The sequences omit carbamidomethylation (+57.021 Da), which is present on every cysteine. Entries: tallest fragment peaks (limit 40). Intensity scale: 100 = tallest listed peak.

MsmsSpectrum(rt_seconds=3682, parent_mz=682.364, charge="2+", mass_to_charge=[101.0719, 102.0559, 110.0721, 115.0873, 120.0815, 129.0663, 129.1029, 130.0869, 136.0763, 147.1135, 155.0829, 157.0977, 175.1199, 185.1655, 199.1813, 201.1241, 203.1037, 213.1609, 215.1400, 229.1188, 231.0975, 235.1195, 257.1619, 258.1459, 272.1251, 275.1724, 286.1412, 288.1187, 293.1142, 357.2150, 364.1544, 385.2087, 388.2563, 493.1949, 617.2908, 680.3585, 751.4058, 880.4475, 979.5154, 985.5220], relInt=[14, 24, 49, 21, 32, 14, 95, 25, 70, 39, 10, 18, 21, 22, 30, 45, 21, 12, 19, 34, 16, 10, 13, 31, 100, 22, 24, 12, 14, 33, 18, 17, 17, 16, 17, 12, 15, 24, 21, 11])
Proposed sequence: VGDIVEAYEIQK
Confidence in the match: 99%
Other possibilities: none close
Mods: none | Monoisotopic mass: 1362.7031 Da | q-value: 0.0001 | Protein match: Translation initiation factor IF-2 (infB, Q1Q1G5) | Residues: 724-735 | Residues the ladder does not order: V1-G2, Y8-E9
Peak annotations: 101.07 Q immonium, 102.06 E immonium, 129.10 a2, 130.09 y1-17, 136.08 Y immonium, 147.11 y1, 157.10 b2, 185.17 int. IV-28, 201.12 int. DI-28, 213.16 int. IV, 229.12 int. DI, 257.16 y2-18, 258.15 y2-17, 272.13 b3, 275.17 y2, 286.14 int. GDI, 293.11 int. YE, 357.22 a4, 364.15 int. EAY, 385.21 b4, 388.26 y3, 493.19 int. EAYE, 680.36 y5, 751.41 y6, 880.45 y7, 979.52 y8

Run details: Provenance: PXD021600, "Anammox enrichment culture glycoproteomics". Species in the dataset: Candidatus Kuenenia stuttgartensis and Candidatus Brocadia sapporoensis. Enzyme: trypsin. Fragmentation was carried out by HCD, with Q Exactive as the instrument.